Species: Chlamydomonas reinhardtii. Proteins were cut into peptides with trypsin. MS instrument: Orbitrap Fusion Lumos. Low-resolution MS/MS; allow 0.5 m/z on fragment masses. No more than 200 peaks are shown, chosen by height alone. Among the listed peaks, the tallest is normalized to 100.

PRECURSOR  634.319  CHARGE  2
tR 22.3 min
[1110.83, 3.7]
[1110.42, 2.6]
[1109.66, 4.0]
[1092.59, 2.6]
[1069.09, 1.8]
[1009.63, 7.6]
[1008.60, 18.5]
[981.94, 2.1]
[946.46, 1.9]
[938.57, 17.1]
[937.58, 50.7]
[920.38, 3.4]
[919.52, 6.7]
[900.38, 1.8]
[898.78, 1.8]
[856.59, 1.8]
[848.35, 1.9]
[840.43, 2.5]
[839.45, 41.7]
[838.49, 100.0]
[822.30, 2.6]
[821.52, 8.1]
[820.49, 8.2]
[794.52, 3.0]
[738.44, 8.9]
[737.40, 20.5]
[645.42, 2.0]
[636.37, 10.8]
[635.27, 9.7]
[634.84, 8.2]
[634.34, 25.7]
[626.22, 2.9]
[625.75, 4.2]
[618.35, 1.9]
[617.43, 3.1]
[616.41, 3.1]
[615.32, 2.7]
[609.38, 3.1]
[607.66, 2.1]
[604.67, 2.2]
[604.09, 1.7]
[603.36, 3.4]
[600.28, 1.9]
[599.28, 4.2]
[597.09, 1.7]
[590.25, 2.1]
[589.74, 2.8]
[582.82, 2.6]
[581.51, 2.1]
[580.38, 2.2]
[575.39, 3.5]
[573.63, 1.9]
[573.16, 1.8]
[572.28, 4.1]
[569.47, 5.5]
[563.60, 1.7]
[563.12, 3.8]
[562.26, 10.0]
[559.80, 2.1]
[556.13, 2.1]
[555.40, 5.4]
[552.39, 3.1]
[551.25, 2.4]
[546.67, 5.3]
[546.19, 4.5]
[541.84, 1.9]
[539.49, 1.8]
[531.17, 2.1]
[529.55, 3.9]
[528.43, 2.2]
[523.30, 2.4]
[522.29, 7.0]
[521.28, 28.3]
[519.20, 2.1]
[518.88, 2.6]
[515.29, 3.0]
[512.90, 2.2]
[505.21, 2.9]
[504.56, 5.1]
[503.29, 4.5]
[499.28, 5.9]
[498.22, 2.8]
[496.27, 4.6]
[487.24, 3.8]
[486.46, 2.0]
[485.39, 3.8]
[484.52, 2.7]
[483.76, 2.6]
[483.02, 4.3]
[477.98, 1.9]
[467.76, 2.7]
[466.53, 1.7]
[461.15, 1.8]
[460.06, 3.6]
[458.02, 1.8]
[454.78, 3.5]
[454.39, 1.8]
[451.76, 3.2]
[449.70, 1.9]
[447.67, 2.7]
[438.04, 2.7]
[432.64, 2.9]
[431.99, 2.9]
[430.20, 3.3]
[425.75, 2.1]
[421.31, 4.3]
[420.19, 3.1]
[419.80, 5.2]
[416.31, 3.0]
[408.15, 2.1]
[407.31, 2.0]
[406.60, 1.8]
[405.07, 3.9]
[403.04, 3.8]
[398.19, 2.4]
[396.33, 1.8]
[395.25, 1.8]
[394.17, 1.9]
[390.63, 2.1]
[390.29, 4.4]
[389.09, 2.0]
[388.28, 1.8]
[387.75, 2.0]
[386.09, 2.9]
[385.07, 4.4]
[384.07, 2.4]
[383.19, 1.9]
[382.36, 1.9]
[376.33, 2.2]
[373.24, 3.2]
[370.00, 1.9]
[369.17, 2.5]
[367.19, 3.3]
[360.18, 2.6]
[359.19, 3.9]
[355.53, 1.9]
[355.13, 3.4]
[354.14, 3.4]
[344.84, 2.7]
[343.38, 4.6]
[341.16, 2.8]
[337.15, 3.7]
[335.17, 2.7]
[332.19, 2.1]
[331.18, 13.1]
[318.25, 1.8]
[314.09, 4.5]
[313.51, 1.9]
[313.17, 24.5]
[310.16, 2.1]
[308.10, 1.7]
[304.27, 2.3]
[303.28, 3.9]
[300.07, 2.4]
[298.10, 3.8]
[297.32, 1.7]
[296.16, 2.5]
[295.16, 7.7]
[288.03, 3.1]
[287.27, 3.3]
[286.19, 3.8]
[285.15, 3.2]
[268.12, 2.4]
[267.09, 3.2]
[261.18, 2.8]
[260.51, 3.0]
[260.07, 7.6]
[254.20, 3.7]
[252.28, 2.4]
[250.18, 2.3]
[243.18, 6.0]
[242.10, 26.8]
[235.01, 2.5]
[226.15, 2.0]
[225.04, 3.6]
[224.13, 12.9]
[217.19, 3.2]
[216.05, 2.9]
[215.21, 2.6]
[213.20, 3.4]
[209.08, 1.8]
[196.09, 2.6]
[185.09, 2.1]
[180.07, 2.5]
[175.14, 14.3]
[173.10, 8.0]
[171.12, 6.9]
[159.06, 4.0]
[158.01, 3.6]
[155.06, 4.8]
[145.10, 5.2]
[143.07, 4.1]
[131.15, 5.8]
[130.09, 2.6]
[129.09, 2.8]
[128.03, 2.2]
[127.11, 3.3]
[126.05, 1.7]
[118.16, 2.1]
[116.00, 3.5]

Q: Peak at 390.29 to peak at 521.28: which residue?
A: A gap of 130.99 fits methionine (M), residue mass 131.04.

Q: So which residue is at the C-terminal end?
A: R, arginine.

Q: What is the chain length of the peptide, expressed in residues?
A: 12 residues.

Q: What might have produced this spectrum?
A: ASTAVTTDMSKR, probability 99%

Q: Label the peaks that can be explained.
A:
y7	838.49
y8	937.58
y7 13C	839.45
y4	521.28
b3-H2O	242.10
b4-H2O	313.17
y6	737.40
y9	1008.60
y8 13C	938.57
y1	175.14
b4	331.18
y5	636.37
y6 13C	738.44
y7-H2O	820.49
b3	260.07
y9 13C	1009.63
y4 13C	522.29
y8-H2O	919.52
a2	131.15
y3	390.29
b2	159.06
y8-H2O 13C	920.38
b5	430.20

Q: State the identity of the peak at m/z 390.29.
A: Identity of m/z 390.29: y3 - the last 3 residues (SKR), charge 1+.

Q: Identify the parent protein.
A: Ferredoxin--NADP reductase, chloroplastic (PETH, P53991), residues 39 to 50; number of other genes with the same peptide: 2.

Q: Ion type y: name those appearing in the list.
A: y1, y3, y4, y5, y6, y7, y8 and y9.

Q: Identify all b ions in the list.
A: b2, b3, b4 and b5.